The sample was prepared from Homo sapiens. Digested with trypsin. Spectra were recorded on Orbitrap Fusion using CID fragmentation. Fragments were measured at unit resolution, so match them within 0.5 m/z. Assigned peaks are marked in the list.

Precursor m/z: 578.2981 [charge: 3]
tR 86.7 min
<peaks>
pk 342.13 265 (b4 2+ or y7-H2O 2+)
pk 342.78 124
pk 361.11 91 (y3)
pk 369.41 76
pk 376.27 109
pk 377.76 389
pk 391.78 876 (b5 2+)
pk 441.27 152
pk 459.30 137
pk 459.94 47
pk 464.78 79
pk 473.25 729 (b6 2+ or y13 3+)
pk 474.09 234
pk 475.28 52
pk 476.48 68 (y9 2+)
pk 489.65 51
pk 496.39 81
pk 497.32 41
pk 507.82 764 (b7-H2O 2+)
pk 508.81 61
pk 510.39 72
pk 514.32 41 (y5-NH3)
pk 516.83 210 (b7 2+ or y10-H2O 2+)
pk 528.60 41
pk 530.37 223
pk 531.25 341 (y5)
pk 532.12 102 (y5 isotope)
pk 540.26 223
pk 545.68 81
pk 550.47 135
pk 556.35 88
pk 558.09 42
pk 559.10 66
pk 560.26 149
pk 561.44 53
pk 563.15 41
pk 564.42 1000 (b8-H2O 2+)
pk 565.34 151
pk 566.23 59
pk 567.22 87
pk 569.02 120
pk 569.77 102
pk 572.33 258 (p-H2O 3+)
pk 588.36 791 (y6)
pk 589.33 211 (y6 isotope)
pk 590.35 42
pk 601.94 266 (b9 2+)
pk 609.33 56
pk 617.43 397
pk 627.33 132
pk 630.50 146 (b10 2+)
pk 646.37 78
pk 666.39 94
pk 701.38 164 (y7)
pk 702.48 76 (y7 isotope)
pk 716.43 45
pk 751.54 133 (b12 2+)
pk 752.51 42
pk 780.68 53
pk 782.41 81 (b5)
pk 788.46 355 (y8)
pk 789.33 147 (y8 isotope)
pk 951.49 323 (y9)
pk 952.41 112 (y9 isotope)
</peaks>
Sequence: [TMT6plex]-SHDNVYSLGGLEGR, 0.99
PTMs: a TMT 6/10/11-plex tag on the N-terminus
Chemical formula: C71[13C]4H118N21[15N]O25
Mass error: -1.1 ppm
Matched intensity: 64%
Backbone bonds with an ion: 8 of 13
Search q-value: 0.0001
From protein: Pleckstrin homology-like domain family B member 2 (PHLDB2, Q86SQ0)
Residues: 157-170
Taxon: Homo sapiens
Residues whose order the peaks leave open: S1-V5, G13-R14